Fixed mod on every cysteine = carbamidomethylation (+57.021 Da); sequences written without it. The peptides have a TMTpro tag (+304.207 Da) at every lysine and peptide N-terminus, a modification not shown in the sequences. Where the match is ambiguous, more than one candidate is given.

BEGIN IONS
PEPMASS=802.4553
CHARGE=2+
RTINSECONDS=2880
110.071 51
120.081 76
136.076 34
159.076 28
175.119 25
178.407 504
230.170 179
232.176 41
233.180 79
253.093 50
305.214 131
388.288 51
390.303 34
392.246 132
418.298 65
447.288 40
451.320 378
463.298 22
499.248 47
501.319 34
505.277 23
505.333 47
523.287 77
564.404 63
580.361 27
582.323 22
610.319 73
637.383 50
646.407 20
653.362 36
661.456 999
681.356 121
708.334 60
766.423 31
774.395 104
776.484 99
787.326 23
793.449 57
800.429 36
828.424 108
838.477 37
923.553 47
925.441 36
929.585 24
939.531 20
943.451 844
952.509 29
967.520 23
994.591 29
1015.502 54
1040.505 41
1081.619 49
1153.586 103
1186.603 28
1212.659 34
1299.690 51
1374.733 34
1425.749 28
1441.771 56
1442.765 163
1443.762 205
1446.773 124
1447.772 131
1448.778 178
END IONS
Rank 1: SMSAFDPLK
Estimated confidence: 0.99
Close rivals: none found
Formula: C60[13C]14H120N12[15N]4O20S
Monoisotopic mass: 1602.8937 Da
Intensity explained: 56%
Bond coverage: 8 of 8
Source protein: Protein TFG (TFG, Q92734)
Protein positions: 164-172
Taxon: Homo sapiens
Observed mass: 1602.896 Da
Order not shown by the fragments: none
Peak identities:
661.456 → y3
943.451 → b6
451.320 → y1
392.246 → b1
305.214 → cleaved tag
681.356 → b4
828.424 → b5
1153.586 → b8
776.484 → y4
523.287 → b2
120.081 → F immonium
610.319 → b3
564.404 → y2
793.449 → p-H2O^2+
1081.619 → y7
923.553 → y5
1040.505 → b7
925.441 → b6-H2O
653.362 → a4
800.429 → a5
1212.659 → y8
994.591 → y6
159.076 → int SA
505.277 → b2-H2O
582.323 → a3

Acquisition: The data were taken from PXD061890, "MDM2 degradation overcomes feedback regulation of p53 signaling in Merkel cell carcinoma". The sample was sourced from Homo sapiens. Cleaved with trypsin. The fragmentation method was HCD, and the measurements were made on Orbitrap Fusion Lumos.